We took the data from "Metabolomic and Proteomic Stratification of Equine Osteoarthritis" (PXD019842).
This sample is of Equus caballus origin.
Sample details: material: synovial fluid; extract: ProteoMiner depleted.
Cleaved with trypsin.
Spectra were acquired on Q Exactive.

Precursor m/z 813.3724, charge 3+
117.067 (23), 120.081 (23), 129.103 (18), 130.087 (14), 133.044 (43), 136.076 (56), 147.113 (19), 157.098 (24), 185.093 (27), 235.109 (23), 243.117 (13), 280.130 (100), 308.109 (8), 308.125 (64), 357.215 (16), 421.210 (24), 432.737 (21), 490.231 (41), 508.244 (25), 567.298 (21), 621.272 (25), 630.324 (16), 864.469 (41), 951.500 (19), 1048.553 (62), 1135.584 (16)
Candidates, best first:
#1 [Carbamidomethyl]-SYLSMVGSC[Carbamidomethyl]C[Carbamidomethyl]TSPSPTVC[Carbamidomethyl]FLK (doubtful)
Precursor neutral mass: 2437.095 Da
Labelled peaks:
a(2): 280.130
b(2): 308.125
y(9): 1048.553
immonium Y: 136.076
immonium C(cam): 133.044
y(7): 864.469
b(4)-H2O: 490.231
int. SP: 185.093
b(4): 508.244
b(5)-H2O: 621.272
int. VG: 157.098
b(3): 421.210
a(1): 117.067
immonium F: 120.081
y(7)²⁺: 432.737
y(4): 567.298
y(1): 147.113
y(8): 951.500
y(1)-H2O: 129.103
y(10): 1135.584
y(1)-NH3: 130.087
int. C[Carbamidomethyl]F: 308.109